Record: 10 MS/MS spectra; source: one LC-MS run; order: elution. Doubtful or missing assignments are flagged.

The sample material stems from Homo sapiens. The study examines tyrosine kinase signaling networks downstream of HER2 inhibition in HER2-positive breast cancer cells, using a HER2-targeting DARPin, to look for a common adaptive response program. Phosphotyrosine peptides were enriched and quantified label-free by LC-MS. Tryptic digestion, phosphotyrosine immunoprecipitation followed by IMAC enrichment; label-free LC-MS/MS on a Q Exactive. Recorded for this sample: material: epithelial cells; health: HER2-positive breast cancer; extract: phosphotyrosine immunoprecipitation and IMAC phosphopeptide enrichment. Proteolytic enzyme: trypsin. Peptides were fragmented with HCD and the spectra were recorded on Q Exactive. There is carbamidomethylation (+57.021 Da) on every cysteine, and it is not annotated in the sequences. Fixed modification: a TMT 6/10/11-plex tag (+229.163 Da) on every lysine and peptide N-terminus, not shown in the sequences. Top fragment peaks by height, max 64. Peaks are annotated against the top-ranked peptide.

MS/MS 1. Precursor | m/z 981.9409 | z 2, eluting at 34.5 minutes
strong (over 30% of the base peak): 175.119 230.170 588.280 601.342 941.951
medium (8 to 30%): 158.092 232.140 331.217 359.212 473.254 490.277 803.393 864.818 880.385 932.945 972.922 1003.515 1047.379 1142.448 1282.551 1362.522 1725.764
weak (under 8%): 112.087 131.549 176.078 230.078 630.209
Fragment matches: 175.119 y1 +R, 232.140 y2 +G, 601.342 y5 +LQQ, 803.393 y7 +SD, 1003.515 y9 +SI, 359.212 b1 +E, 473.254 b2 +N, 588.280 b3 +D, 1047.379 b6 +Y(+79.97)ES, 1362.522 b9 +ISD, 158.092 y1-17, 1142.448 b7-18, 331.217 a1, 932.945 parent-98^2, 972.922 parent-18^2, 230.078 internal ND, 112.087 imm. R-17, 230.170 whole tag
Best match: ENDY(+79.97)ESISDLQQGR
Confidence: 95%
Not ruled out: none found
Modified residues: phosphorylation on Y4; Bonds covered: 9 of 13; Organism: Homo sapiens; Precursor neutral mass: 1961.867 Da

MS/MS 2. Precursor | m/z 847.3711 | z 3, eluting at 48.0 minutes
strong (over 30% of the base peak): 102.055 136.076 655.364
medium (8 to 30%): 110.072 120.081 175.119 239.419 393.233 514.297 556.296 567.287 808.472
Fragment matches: 175.119 y1 +R, 393.233 b1 +Y, 556.296 b2 +Y, 655.364 b3 +V, 102.055 imm. E, 136.076 imm. Y
Best match: YYVPSY(+79.97)EEVM(+15.99)NTNYSEAR
Confidence: 25%
Not ruled out: YYVPSYEEVM(+15.99)NTNY(+79.97)SEAR [20%]; YYVPS(+79.97)YEEVM(+15.99)NTNYSEAR [5%]; YYVPSYEEVM(+15.99)NTNYS(+79.97)EAR [5%]
Too few site-determining ions to place the modification firmly.
Precursor neutral mass: 2539.091 Da

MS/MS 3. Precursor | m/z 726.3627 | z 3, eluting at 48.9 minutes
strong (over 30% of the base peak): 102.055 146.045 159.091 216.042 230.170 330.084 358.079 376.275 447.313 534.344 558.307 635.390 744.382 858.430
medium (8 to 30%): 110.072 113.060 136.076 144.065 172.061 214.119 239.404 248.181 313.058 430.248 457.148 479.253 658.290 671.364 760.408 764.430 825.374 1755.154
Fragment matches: 376.275 y1 +K, 447.313 y2 +A, 534.344 y3 +S, 635.390 y4 +T, 764.430 y5 +E, 430.248 b2 +AE, 558.307 b3 +Q, 744.382 b4 +W, 858.430 b5 +N, 214.119 internal NV, 330.084 internal NY(+79.97)-28, 358.079 internal NY(+79.97), 457.148 internal VNY(+79.97), 102.055 imm. E, 136.076 imm. Y, 159.091 imm. W, 216.042 imm. Y(ph), 230.170 whole tag
Best match: AEQWNVNY(+79.97)VETSAK
Confidence: 99%
Not ruled out: none found
Modified residues: phosphorylation on Y8; Bonds covered: 9 of 13; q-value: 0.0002; Organism: Homo sapiens; Precursor neutral mass: 2176.066 Da

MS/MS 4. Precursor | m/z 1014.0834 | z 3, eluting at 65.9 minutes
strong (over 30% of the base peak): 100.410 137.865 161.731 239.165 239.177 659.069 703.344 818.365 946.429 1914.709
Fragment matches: 703.344 b4, 818.365 b5 +D, 946.429 b6 +Q
Best match: NETEDQY(+79.97)ALM(+15.99)EDEDDLPHHEER
Confidence: 60%
Not ruled out: none found
Precursor neutral mass: 3039.228 Da

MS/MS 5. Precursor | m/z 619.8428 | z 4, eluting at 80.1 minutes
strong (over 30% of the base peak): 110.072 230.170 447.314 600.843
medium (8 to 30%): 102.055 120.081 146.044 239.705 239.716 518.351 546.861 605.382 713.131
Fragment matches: 447.314 y2 +AK, 518.351 y3 +A, 605.382 y4 +S, 600.843 b6^2, 120.081 imm. F, 230.170 whole tag
Best match: VY(+79.97)GTIKPAFNQNSAAK
Confidence: 85%
Not ruled out: none found
Modified residues: phosphorylation on Y2; Bonds covered: 4 of 15; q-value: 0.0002; Organism: Homo sapiens; Precursor neutral mass: 2475.342 Da

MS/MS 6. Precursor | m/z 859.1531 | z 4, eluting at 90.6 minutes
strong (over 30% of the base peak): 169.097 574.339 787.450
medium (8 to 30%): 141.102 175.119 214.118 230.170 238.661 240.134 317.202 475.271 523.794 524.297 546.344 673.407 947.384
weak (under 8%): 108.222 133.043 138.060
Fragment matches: 175.119 y1 +R, 523.794 y7^2, 317.202 b1 +S, 475.271 b3 +TG, 574.339 b4 +V, 673.407 b5 +V, 787.450 b6 +N, 546.344 a4, 141.102 internal PA-28, 169.097 internal PA, 214.118 internal VN, 240.134 internal PAA, 133.043 imm. C(cam), 230.170 whole tag
Best match: STGVVNIPAAECLDEY(+79.97)EDDEAGQKER
Confidence: 90%
Not ruled out: none found
Modified residues: phosphorylation on Y16; Bonds covered: 7 of 25; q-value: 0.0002; Organism: Homo sapiens; Precursor neutral mass: 3432.583 Da

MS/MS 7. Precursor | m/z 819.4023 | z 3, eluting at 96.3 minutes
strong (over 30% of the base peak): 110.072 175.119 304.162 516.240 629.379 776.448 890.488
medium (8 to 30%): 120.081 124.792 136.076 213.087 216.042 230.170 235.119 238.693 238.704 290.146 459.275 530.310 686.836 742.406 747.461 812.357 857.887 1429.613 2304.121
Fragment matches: 175.119 y1 +R, 304.162 y2 +E, 516.240 y4 +PD, 742.406 y6 +LL, 1429.613 y11, 459.275 b2 +TQ, 530.310 b3 +A, 629.379 b4 +V, 776.448 b5 +F, 890.488 b6 +N, 686.836 b10^2, 857.887 b12^2 +Y(+79.97)V, 213.087 internal PD, 110.072 imm. H, 120.081 imm. F, 136.076 imm. Y, 216.042 imm. Y(ph), 230.170 whole tag
Best match: TQAVFNHTEDY(+79.97)VLLPDER
Confidence: 90%
Not ruled out: none found
Modified residues: phosphorylation on Y11; Bonds covered: 11 of 17; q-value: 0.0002; Organism: Homo sapiens; Precursor neutral mass: 2455.185 Da

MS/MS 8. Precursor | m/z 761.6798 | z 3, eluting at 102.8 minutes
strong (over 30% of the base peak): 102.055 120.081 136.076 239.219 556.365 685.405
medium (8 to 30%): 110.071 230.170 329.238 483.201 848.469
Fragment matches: 329.238 b1 +V, 556.365 b3 +QV, 685.405 b4 +E, 102.055 imm. E, 120.081 imm. F, 136.076 imm. Y, 230.170 whole tag
Best match: VQVEFY(+79.97)M(+15.99)NENT(+79.97)FK
Confidence: 90%
Not ruled out: none found
Modified residues: phosphorylation on Y6, oxidation on M7 and phosphorylation on T11; Bonds covered: 3 of 12; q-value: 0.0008; Organism: Homo sapiens; Precursor neutral mass: 2282.018 Da

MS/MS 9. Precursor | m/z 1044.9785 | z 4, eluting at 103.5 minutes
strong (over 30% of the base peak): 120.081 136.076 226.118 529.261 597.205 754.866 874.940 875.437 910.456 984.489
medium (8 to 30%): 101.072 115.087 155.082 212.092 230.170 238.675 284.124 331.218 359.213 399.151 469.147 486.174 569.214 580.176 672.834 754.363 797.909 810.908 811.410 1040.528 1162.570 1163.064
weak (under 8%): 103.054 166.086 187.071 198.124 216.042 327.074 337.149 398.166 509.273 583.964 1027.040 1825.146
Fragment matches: 529.261 y5, 359.213 b1 +E, 672.834 b9^2, 754.363 b10^2 +Y, 810.908 b11^2 +L, 874.940 b12^2 +Q, 910.456 b13^2 +A, 1040.528 b15^2 +FL, 1162.570 b17^2 +ED, 331.218 a1, 155.082 internal PG, 187.071 internal GE, 198.124 internal PQ-28, 226.118 internal PQ, 284.124 internal PGE, 398.166 internal PGEN, 469.147 internal PQY(+79.97), 597.205 internal PQY(+79.97)Q, 101.072 imm. Q, 120.081 imm. F, 136.076 imm. Y, 216.042 imm. Y(ph), 230.170 whole tag, 811.410 b11^2+i, 1163.064 b17^2+i
Best match: EPEERPTFEYLQAFLEDYFTSTEPQY(+79.97)QPGENL
Confidence: 45%
Not ruled out: EPEERPTFEYLQAFLEDY(+79.97)FTSTEPQYQPGENL [40%]
Too few site-determining ions to place the modification firmly.
Organism: Homo sapiens; Precursor neutral mass: 4175.885 Da

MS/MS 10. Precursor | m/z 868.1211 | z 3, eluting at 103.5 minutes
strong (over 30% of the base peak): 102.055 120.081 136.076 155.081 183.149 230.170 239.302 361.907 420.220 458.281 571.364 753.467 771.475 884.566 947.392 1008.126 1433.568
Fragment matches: 420.220 y4, 947.392 y8, 458.281 b2 +ID, 571.364 b3 +I, 771.475 b5 +VT, 884.566 b6 +L, 753.467 b5-18, 155.081 internal GP, 102.055 imm. E, 120.081 imm. F, 136.076 imm. Y, 230.170 whole tag
Best match: IDIVTLLEGPIFDY(+79.97)GNISGTR
Confidence: 90%
Not ruled out: none found
Modified residues: phosphorylation on Y14; Bonds covered: 6 of 20; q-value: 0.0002; Organism: Homo sapiens; Precursor neutral mass: 2601.341 Da